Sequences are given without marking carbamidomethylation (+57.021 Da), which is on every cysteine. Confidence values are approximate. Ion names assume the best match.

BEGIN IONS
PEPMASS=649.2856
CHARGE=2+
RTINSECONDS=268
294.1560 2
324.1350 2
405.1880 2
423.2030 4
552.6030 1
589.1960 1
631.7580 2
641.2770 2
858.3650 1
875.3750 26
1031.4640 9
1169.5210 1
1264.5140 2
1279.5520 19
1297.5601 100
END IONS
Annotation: {"y7": 875.3750, "y9": 1031.4640, "b3": 324.1350, "b4": 423.2030, "b4-H2O": 405.1880, "prec": 1297.5601, "int(HGV)": 294.1560}
Leading candidate: EHGVPEEGCQR
Certainty: 90%
Monoisotopic mass: 1296.5517 Da; Explained intensity: 83%; Cleavages seen: 3 of 10; Observed mass: 1296.557 Da

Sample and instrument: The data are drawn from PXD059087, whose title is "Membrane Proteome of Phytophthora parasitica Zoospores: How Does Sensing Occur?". Organism(s): Phytophthora nicotianae. Digested with trypsin. Spectra were acquired on timsTOF Pro.